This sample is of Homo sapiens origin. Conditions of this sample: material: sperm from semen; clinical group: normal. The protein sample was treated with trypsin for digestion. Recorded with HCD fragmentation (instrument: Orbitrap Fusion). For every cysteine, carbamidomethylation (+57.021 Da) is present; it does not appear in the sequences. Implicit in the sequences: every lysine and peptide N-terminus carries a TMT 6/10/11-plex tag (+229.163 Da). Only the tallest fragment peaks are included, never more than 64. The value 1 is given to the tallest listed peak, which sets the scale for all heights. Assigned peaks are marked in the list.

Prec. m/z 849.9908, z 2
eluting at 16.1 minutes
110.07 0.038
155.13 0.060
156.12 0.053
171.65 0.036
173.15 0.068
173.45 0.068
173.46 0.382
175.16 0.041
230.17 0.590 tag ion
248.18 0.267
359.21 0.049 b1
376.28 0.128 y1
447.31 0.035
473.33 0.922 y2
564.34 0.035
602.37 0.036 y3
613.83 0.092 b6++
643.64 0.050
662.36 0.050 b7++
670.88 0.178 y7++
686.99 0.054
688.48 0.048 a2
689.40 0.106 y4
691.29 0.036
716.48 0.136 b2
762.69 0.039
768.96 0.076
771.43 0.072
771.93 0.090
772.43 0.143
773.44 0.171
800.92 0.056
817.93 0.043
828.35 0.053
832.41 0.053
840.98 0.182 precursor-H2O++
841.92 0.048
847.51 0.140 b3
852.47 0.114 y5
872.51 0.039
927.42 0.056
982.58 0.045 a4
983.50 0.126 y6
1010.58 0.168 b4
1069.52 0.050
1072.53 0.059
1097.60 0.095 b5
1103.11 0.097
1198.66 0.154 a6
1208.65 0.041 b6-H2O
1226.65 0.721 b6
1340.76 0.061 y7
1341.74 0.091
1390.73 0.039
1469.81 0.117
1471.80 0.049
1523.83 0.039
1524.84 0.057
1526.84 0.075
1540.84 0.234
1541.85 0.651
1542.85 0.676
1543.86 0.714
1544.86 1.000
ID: EKMYSEPK, probability 99%
Precursor mass error: +2.3 ppm
Share of listed intensity explained: 41%
Protein: A-kinase anchor protein 3 (AKAP3, O75969)
Precursor neutral mass: 1697.967 Da
Order taken from the database: none